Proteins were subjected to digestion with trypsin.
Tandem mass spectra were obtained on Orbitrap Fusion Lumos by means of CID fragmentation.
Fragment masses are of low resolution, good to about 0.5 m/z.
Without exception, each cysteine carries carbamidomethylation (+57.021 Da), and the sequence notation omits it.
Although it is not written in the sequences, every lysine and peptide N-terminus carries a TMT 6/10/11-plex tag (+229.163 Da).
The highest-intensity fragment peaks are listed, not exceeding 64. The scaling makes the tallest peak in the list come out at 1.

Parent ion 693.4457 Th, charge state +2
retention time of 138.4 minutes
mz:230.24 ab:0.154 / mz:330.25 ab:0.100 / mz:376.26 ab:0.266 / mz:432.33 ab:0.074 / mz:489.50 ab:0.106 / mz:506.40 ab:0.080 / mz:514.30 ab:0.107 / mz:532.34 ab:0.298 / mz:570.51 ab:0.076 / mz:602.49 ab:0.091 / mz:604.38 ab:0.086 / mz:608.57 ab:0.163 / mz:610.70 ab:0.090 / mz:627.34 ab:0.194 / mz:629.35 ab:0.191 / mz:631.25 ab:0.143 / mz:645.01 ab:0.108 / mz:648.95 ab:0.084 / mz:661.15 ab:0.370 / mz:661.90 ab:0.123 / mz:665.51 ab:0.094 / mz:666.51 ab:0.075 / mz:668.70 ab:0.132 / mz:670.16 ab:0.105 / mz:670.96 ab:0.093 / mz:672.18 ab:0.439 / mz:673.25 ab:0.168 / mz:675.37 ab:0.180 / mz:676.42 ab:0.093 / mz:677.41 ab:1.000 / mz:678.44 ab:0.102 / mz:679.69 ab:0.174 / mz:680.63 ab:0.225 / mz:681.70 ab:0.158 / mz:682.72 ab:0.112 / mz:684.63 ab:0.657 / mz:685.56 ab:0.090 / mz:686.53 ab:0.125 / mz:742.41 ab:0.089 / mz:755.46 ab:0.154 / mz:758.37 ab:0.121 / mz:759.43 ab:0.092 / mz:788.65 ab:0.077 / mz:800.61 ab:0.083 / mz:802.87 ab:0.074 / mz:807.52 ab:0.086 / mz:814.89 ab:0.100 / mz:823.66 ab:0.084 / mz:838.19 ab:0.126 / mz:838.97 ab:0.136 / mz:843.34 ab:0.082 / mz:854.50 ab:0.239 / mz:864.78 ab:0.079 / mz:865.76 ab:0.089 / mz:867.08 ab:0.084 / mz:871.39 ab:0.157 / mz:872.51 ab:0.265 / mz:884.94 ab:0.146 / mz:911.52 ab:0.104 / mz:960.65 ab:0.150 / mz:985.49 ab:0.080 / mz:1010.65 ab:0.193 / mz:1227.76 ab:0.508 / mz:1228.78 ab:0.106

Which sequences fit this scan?
GNILQVGVK (99%)

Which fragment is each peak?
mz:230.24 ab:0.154 unassigned / mz:330.25 ab:0.100 unassigned / mz:376.26 ab:0.266 y(1) / mz:432.33 ab:0.074 unassigned / mz:489.50 ab:0.106 unassigned / mz:506.40 ab:0.080 unassigned / mz:514.30 ab:0.107 b(3) / mz:532.34 ab:0.298 y(3) / mz:570.51 ab:0.076 unassigned / mz:602.49 ab:0.091 unassigned / mz:604.38 ab:0.086 unassigned / mz:608.57 ab:0.163 unassigned / mz:610.70 ab:0.090 unassigned / mz:627.34 ab:0.194 b(4) / mz:629.35 ab:0.191 unassigned / mz:631.25 ab:0.143 unassigned / mz:645.01 ab:0.108 unassigned / mz:648.95 ab:0.084 unassigned / mz:661.15 ab:0.370 unassigned / mz:661.90 ab:0.123 unassigned / mz:665.51 ab:0.094 unassigned / mz:666.51 ab:0.075 unassigned / mz:668.70 ab:0.132 unassigned / mz:670.16 ab:0.105 unassigned / mz:670.96 ab:0.093 unassigned / mz:672.18 ab:0.439 unassigned / mz:673.25 ab:0.168 unassigned / mz:675.37 ab:0.180 unassigned / mz:676.42 ab:0.093 unassigned / mz:677.41 ab:1.000 unassigned / mz:678.44 ab:0.102 unassigned / mz:679.69 ab:0.174 unassigned / mz:680.63 ab:0.225 unassigned / mz:681.70 ab:0.158 unassigned / mz:682.72 ab:0.112 unassigned / mz:684.63 ab:0.657 precursor-H2O++ / mz:685.56 ab:0.090 unassigned / mz:686.53 ab:0.125 unassigned / mz:742.41 ab:0.089 y(5)-NH3 / mz:755.46 ab:0.154 b(5) / mz:758.37 ab:0.121 unassigned / mz:759.43 ab:0.092 y(5) / mz:788.65 ab:0.077 unassigned / mz:800.61 ab:0.083 unassigned / mz:802.87 ab:0.074 unassigned / mz:807.52 ab:0.086 unassigned / mz:814.89 ab:0.100 unassigned / mz:823.66 ab:0.084 unassigned / mz:838.19 ab:0.126 unassigned / mz:838.97 ab:0.136 unassigned / mz:843.34 ab:0.082 unassigned / mz:854.50 ab:0.239 b(6) / mz:864.78 ab:0.079 unassigned / mz:865.76 ab:0.089 unassigned / mz:867.08 ab:0.084 unassigned / mz:871.39 ab:0.157 unassigned / mz:872.51 ab:0.265 y(6) / mz:884.94 ab:0.146 unassigned / mz:911.52 ab:0.104 b(7) / mz:960.65 ab:0.150 unassigned / mz:985.49 ab:0.080 y(7) / mz:1010.65 ab:0.193 b(8) / mz:1227.76 ab:0.508 unassigned / mz:1228.78 ab:0.106 unassigned

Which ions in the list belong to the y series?
y1, y3, y5, y6 and y7.

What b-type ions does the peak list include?
b3, b4, b5, b6, b7 and b8.

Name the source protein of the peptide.
Cytochrome P450 2C70 (Cyp2c70, P19225), residues 40 to 48 (not unique: other genes encoding it, 1).

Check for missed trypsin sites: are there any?
Count: 0.